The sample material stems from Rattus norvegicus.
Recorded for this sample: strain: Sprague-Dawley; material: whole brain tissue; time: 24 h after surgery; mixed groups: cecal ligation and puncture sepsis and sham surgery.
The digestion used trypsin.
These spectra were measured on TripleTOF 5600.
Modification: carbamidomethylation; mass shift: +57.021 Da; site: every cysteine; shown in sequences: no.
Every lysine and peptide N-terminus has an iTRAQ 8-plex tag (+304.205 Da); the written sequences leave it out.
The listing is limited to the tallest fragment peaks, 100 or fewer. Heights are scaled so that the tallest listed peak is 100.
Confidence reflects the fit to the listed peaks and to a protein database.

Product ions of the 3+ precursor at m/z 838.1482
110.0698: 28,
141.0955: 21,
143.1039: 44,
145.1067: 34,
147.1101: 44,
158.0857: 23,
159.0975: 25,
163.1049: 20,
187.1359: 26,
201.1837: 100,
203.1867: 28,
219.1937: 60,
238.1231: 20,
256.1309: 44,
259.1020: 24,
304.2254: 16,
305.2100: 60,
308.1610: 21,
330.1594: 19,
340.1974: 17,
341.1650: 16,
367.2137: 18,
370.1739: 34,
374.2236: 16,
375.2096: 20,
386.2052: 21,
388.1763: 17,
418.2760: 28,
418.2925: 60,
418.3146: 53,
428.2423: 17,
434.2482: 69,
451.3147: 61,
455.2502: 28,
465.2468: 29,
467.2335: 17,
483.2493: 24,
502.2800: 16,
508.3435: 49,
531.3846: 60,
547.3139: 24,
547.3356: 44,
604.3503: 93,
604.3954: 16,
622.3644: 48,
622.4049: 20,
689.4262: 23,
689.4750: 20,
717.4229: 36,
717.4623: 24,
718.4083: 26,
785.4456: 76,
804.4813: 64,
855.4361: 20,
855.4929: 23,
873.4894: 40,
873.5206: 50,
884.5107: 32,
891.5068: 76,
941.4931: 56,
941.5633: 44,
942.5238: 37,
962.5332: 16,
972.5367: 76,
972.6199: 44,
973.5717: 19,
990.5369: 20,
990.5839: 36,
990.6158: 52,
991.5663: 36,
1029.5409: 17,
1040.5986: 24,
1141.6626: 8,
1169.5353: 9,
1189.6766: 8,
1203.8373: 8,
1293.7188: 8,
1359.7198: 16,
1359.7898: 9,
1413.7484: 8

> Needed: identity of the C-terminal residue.
The residue is lysine (K).

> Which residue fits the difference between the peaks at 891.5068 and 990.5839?
The gap is 99.0771, which matches valine (V), residue mass 99.0684.

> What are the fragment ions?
{"intact tag": 305.21, "b1+": 434.25, "y1+": 451.31, "y2+": 508.34, "b2+": 547.34, "b3+": 604.35, "y4+": 785.45, "b5+": 804.48, "b6-H2O+": 873.49, "y5+": 884.51, "b6+": 891.51, "b7+": 990.58, "y7+": 1040.60, "b12+": 1359.72}

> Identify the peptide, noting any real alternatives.
ELGLSSVPASGGLVGVYNGK (near certain, 99%)

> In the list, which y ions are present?
y1, y2, y4, y5 and y7.